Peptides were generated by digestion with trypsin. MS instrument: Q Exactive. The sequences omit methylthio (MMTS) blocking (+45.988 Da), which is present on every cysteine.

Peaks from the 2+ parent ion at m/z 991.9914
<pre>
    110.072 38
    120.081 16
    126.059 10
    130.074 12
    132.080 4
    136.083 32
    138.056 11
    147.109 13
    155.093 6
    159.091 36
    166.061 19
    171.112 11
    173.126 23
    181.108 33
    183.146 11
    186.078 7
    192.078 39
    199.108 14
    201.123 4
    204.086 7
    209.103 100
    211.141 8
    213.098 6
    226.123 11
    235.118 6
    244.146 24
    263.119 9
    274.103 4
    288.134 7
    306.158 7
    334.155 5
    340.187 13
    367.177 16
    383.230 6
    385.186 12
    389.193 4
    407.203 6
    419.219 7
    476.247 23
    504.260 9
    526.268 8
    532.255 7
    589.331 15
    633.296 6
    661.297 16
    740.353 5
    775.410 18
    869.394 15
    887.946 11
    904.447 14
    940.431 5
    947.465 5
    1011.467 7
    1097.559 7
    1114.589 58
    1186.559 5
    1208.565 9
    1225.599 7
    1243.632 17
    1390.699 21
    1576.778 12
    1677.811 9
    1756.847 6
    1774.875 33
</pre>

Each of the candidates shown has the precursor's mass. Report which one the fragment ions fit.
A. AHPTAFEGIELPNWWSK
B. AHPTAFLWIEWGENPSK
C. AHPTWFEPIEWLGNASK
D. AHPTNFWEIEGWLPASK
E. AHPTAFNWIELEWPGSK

Candidate C: AHPTWFEPIEWLGNASK. Matched b and y ions stand at 7 for A, 7 for B, 16 for C, 7 for D and 7 for E.

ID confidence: near certain, 99%
Fragment annotation: 110.072 [immonium H], 120.081 [immonium F], 159.091 [immonium W], 171.112 [int(LG)], 181.108 [a2], 199.108 [int(PT)], 209.103 [b2], 235.118 [int(HP)], 288.134 [int(TW)], 306.158 [b3], 334.155 [int(WF)], 340.187 [int(EPI)], 367.177 [int(PTW-H2O)], 385.186 [int(PTW)], 389.193 [b4-H2O], 407.203 [b4], 476.247 [y5], 526.268 [int(PIEW)], 532.255 [int(PTWF)], 589.331 [y6], 661.297 [int(PTWFE)], 740.353 [b6], 775.410 [y7], 869.394 [b7], 887.946 [y15 2+], 904.447 [y8], 947.465 [y16-H2O 2+], 1097.559 [y10-NH3], 1114.589 [y10], 1208.565 [b10], 1243.632 [y11], 1390.699 [y12], 1576.778 [y13], 1774.875 [y15]